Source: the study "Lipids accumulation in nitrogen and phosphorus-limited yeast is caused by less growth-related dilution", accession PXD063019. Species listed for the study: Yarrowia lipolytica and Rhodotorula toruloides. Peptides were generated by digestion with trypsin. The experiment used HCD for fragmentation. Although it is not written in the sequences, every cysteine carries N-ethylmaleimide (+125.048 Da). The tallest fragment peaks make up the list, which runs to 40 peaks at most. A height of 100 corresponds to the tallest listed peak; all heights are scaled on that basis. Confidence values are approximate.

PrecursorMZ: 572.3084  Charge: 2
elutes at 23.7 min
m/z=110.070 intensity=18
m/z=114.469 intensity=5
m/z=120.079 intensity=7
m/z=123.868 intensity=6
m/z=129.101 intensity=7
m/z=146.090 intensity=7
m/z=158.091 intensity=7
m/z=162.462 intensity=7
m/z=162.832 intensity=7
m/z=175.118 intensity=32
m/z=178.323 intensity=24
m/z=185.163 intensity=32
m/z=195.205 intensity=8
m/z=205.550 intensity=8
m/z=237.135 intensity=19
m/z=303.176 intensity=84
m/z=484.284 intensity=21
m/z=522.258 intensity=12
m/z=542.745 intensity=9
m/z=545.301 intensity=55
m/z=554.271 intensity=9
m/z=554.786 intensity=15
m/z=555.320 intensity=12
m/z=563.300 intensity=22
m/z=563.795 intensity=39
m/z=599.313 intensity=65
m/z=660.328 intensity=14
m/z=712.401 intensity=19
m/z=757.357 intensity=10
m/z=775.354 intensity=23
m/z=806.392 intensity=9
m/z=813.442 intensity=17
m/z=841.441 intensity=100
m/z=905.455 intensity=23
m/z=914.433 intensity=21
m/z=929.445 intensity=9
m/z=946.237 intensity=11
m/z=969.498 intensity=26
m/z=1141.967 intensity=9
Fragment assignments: 158.09 y1-NH3; 175.12 y1; 185.16 a2; 303.18 y2; 484.28 b4; 545.30 y4; 563.30 precursor-H2O²⁺; 563.80 precursor-NH3²⁺; 599.31 b5; 660.33 y5; 712.40 b6; 775.35 y6; 813.44 a7; 841.44 b7; 914.43 y7-NH3; 969.50 b8
Putative peptide: LVRDDLEQR (confidence 99%)
Mods: none | Molecular formula: C47H82N16O17 | Monoisotopic mass: 1142.6044 Da | Mass error: -1.9 ppm | Matched intensity: 70% | Bonds covered: 6 of 8 | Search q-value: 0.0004 | Measured neutral mass: 1142.602 Da | Order not fixed by the main ion series: L1-R3